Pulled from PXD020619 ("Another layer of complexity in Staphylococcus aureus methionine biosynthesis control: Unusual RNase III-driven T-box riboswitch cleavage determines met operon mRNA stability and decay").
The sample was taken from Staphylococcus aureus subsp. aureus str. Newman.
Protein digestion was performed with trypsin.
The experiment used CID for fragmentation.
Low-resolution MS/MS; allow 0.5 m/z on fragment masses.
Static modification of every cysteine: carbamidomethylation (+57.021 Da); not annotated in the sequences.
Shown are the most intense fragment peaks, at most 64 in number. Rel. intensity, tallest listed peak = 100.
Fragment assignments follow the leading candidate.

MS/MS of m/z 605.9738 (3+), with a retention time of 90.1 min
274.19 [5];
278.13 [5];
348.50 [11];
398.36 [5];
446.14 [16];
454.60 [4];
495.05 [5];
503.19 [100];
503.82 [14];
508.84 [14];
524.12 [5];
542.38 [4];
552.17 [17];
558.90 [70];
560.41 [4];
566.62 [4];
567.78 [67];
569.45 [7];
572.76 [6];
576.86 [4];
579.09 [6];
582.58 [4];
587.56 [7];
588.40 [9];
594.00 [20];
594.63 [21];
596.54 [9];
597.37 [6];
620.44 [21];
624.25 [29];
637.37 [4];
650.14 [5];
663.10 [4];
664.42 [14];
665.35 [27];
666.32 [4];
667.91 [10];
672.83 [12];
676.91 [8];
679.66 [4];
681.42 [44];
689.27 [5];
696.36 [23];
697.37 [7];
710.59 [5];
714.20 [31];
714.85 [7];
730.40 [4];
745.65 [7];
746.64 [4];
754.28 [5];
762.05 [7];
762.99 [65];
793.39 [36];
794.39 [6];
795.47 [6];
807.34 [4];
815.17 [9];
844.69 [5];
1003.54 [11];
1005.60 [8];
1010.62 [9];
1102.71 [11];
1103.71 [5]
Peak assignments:
- 503.19: y8^2
- 558.90: y9-H2O^2 or y4
- 567.78: y9^2
- 762.99: y12^2
- 681.42: y11^2
- 793.39: b6-H2O
- 624.25: y10^2
- 665.35: b5-NH3
- 696.36: y5
- 620.44: b10-H2O^2
- 552.17: b4-NH3 or b9-H2O^2
- 446.14: y3
- 672.83: y11-NH3^2 or y11-H2O^2
- 676.91: b11-H2O^2
- 1005.60: y8
- 697.37: y5 isotope
- 795.47: y6
- 794.39: b6-H2O isotope
- 666.32: b5-NH3 isotope
Sequences that fit:
* QYYNIEPLVHITCR(+10) (prob. 0.99)
Elemental formula: C75[13C]6H124N18[15N]4O23S
Precursor error: -1.0 ppm
Protein: 5-methyltetrahydrofolate-homocysteine methyltransferase (metH, A0A0H3KAS5)
Protein's organism: Staphylococcus aureus
Neutral mass: 1814.900 Da
Stretches of unproven order: Q1-Y2, P7-L8, H10-I11, T12-R14